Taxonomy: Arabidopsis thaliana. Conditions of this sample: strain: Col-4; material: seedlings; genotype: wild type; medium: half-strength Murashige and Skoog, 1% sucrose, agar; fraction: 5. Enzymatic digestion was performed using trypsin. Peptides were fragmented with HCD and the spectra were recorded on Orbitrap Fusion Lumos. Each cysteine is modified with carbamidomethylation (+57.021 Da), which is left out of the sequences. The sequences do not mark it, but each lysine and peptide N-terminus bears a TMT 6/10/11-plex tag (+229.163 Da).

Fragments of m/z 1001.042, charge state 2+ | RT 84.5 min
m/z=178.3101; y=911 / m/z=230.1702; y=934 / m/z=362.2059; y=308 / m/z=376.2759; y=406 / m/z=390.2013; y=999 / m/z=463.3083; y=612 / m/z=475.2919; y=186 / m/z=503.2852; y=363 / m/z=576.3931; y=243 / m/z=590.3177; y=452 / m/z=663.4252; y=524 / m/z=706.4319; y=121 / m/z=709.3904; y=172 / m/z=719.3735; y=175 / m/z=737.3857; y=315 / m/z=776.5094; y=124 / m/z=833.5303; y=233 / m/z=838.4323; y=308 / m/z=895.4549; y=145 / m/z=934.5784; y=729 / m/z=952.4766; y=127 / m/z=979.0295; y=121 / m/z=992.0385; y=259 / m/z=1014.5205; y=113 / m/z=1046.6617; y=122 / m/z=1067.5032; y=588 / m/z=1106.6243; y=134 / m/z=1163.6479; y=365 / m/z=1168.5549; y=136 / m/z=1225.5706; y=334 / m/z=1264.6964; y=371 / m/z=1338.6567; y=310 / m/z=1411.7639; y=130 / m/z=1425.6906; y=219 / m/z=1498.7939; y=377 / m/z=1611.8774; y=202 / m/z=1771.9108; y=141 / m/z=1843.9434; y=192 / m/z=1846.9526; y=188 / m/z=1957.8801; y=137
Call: CISFTGGDTGISISK (0.99)
Mods: only the fixed ones
Calculated mass: 2000.0654 Da
Share of listed intensity explained: 84%
Bond coverage: 14 of 14
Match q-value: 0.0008
Neutral mass: 2000.069 Da
Residues the ladder does not order: none
Ion assignments: 376.2759 [y1 +K]; 463.3083 [y2 +S]; 576.3931 [y3 +I]; 663.4252 [y4 +S]; 776.5094 [y5 +I]; 833.5303 [y6 +G]; 934.5784 [y7 +T]; 1106.6243 [y9 +GD]; 1163.6479 [y10 +G]; 1264.6964 [y11 +T]; 1411.7639 [y12 +F]; 1498.7939 [y13 +S]; 1611.8774 [y14 +I]; 390.2013 [b1 +C]; 503.2852 [b2 +I]; 590.3177 [b3 +S]; 737.3857 [b4 +F]; 838.4323 [b5 +T]; 895.4549 [b6 +G]; 952.4766 [b7 +G]; 1067.5032 [b8 +D]; 1168.5549 [b9 +T]; 1225.5706 [b10 +G]; 1338.6567 [b11 +I]; 1425.6906 [b12 +S]; 719.3735 [b4-H2O]; 362.2059 [a1]; 475.2919 [a2]; 709.3904 [a4]; 992.0385 [precursor-H2O++]; 230.1702 [cleaved tag]